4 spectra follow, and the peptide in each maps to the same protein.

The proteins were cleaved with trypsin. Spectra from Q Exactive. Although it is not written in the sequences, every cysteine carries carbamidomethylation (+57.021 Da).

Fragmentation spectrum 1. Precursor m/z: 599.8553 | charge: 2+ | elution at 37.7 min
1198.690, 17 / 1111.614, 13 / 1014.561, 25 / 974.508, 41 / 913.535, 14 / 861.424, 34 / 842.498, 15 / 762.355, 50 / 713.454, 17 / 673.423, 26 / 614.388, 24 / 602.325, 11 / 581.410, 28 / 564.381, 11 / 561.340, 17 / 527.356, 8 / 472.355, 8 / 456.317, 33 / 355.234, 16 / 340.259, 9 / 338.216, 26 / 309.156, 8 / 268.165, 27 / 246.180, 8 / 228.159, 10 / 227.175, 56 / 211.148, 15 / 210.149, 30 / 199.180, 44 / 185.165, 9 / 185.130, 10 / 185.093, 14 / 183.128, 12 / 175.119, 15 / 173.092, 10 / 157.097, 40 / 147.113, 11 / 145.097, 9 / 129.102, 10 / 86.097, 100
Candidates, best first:
- ATLAEVSAPLVK	99%
Peak labels:
y1 147.113
y2 246.180
y4 456.317
y5 527.356
y6 614.388
y7 713.454
y8 842.498
y9 913.535
b2 173.092
y1-H2O 129.102
b3-H2O 268.165
a2 145.097
immonium L/I 86.097
Likely also present: ILLVCQEGLR, charge 2, m/z 600.84; its peaks: y1 175.119, b2 227.175, b3 340.259, y5 602.325, y6 762.355, y7 861.424, y8 974.508

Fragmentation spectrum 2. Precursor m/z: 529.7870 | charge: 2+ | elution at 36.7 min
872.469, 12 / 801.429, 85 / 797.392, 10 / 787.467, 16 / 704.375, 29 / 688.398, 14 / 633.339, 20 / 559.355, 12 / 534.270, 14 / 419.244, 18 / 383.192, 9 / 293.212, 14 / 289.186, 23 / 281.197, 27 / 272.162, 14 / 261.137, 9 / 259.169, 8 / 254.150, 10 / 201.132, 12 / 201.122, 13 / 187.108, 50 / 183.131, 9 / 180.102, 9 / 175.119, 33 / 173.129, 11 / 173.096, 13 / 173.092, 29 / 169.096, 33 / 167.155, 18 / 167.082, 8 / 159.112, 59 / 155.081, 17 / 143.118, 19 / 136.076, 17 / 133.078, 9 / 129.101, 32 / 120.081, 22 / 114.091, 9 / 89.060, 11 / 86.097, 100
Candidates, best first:
- SVAPAVDMLR	99%
Peak labels:
y1 175.119
y3 419.244
y4 534.270
y5 633.339
y6 704.375
y7 801.429
y8 872.469
b2 187.108
b2-H2O 169.096
a2 159.112
int. PAVD 383.192
immonium L/I 86.097
Likely also present: TAVVESLALR, charge 2, m/z 529.81; its peaks: b2 173.092, b3 272.162, y5 559.355, y6 688.398, y7 787.467

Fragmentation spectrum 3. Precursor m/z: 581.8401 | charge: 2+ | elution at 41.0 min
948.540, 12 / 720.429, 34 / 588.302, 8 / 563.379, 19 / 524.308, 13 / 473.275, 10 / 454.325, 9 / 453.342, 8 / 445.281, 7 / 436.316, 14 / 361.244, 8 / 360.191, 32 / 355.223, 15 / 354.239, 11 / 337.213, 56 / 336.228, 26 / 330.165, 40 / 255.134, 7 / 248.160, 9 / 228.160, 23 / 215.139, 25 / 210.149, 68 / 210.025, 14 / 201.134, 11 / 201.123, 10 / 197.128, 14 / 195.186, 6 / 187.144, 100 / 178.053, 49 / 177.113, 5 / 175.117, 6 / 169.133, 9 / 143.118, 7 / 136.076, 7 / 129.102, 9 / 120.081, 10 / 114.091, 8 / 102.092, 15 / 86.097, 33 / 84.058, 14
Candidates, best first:
- TLDIPVYITK	99%
Peak labels:
y2 248.160
y3 361.244
y4 524.308
y6 720.429
y8 948.540
b2 215.139
b3 330.165
y1-H2O 129.102
b2-H2O 197.128
a2 187.144
int. PVY 360.191
int. IPVY 473.275
immonium L/I 86.097
immonium Y 136.076

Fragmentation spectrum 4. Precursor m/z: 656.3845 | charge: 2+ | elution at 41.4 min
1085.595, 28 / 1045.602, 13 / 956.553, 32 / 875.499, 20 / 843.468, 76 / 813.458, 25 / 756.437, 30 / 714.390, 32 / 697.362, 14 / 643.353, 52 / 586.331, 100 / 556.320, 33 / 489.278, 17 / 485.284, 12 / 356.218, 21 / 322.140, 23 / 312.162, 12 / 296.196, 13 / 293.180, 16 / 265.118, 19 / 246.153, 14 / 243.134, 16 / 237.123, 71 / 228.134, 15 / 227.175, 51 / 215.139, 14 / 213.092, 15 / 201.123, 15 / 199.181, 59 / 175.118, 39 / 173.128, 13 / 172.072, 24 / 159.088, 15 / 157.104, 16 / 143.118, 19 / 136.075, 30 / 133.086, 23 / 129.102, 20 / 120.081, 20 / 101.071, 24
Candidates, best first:
- LLELSLSPNVAR	99%
Peak labels:
y1 175.118
y2 246.153
y5 556.320
y6 643.353
y8 843.468
y9 956.553
y10 1085.595
b2 227.175
b3 356.218
a2 199.181

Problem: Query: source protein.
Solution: Coatomer subunit alpha (LOC112288608, A0A2K1JUI4, Physcomitrium patens).

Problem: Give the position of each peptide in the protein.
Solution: SVAPAVDMLR (171-180), ATLAEVSAPLVK (483-494), TLDIPVYITK (565-574), LLELSLSPNVAR (1119-1130).

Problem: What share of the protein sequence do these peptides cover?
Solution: Coverage: 44 of 1215 residues, 4%.